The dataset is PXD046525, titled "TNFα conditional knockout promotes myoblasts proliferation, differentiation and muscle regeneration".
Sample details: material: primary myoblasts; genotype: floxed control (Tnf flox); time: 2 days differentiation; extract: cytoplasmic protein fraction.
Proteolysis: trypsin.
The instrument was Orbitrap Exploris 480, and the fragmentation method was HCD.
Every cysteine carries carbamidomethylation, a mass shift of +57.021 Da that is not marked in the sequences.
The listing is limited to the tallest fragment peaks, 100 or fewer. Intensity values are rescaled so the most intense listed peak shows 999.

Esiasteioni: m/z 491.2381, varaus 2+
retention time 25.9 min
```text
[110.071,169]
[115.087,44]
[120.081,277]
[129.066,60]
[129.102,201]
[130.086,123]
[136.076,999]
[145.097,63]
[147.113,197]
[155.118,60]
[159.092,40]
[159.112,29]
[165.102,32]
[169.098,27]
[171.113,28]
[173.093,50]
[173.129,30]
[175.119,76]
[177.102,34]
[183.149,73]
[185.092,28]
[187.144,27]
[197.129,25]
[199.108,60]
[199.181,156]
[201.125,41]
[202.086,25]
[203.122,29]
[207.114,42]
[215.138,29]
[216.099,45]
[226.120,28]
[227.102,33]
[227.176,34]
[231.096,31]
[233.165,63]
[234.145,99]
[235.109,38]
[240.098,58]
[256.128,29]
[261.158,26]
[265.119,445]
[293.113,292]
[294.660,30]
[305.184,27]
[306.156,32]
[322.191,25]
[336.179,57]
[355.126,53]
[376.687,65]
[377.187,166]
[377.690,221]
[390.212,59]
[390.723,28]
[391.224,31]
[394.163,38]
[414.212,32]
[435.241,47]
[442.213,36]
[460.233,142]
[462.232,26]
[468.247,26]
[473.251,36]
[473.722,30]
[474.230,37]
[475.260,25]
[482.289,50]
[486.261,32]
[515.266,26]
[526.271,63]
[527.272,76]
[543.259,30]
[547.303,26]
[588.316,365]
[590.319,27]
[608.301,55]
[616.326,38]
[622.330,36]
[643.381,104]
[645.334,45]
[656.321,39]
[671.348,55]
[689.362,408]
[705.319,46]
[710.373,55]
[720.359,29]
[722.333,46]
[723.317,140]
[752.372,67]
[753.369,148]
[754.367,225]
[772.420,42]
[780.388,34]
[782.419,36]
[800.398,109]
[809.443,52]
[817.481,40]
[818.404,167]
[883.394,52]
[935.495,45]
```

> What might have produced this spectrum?
  YETPTGWK [probable]

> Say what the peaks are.
y1 147.113, y3 390.212, y5 588.316, y5++ 294.660, y6 689.362, y7 818.404, b2 293.113, b3 394.163, y1-H2O 129.102, y1-NH3 130.086, y4-H2O 473.251, y4-NH3 474.230, y6-H2O 671.348, y6-H2O++ 336.179, y7-H2O 800.398, a2 265.119, int TP-CO 171.113, int TP 199.108, int ET 231.096, int PTG 256.128, Imm-Y 136.076, Imm-W 159.092